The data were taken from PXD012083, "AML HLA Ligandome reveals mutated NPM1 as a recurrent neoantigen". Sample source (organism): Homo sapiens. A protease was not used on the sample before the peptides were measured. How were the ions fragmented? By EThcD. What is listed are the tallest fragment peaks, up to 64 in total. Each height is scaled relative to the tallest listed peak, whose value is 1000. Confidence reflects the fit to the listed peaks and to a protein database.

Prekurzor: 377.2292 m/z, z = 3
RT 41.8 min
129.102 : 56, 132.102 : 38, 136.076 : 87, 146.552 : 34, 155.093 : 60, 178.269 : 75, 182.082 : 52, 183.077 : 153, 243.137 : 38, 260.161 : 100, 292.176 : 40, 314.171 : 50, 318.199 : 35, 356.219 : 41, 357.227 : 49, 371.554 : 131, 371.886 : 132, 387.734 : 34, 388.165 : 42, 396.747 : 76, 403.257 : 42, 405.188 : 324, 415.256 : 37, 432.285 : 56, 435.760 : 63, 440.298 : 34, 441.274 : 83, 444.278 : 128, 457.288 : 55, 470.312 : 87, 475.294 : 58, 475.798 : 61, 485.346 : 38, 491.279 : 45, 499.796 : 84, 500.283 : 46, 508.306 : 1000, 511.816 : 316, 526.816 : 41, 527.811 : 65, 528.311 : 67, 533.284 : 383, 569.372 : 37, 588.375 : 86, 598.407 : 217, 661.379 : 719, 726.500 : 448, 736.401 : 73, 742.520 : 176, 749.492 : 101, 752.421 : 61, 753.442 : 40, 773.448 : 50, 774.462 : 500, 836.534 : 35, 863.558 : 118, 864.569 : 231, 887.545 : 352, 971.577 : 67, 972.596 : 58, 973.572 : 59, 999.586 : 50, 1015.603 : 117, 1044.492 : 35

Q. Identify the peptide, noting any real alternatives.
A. YSHKKILQL
ID confidence: confident

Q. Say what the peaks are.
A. 132.102 -> y1, 260.161 -> y2, 742.520 -> y6, 440.298 -> y7++, 357.227 -> z3, 470.312 -> z4, 598.407 -> z5, 726.500 -> z6, 863.558 -> z7, 432.285 -> z7++, 475.798 -> z8++, 388.165 -> b3, 435.760 -> b7++, 499.796 -> b8++, 405.188 -> c3, 533.284 -> c4, 661.379 -> c5, 774.462 -> c6, 387.734 -> c6++, 887.545 -> c7, 444.278 -> c7++, 1015.603 -> c8, 508.306 -> c8++, 243.137 -> y2-NH3, 356.219 -> y3-NH3, 475.294 -> y8-NH3++, 864.569 -> z7+H, 314.171 -> b5-NH3++, 491.279 -> b8-NH3++, 371.554 -> prec-NH3+++, 136.076 -> immonium Y, 371.886 -> prec-NH3+++ isotope